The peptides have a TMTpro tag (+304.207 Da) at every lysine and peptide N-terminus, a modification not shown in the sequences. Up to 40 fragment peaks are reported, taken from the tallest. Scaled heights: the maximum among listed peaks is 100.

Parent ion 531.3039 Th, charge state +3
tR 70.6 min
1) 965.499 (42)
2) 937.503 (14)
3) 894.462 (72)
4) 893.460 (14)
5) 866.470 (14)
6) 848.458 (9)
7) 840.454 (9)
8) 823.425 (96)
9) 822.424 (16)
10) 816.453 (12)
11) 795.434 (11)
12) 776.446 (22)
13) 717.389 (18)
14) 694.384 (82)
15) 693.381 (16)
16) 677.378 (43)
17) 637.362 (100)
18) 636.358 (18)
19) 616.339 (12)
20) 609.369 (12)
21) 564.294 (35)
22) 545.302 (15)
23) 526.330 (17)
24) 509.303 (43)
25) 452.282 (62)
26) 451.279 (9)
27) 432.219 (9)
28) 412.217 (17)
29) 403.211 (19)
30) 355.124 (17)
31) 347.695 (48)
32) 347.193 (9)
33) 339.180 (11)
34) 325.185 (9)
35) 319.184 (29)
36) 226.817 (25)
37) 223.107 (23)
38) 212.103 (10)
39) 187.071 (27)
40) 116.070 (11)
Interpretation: GSDLVVTAIAEGR
Match probability: 99%
Mods: only the fixed ones
Monoisotopic mass: 1590.8902 Da
Matched intensity: 15%
Cleavages seen: 7 of 12
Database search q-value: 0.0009
Fragment matches:
432.219 y4
545.302 y5
564.294 b3
616.339 y6
677.378 b4
717.389 y7
776.446 b5
816.453 y8

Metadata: Proteolysis was carried out with trypsin. Instrument for these spectra: Orbitrap Fusion Lumos.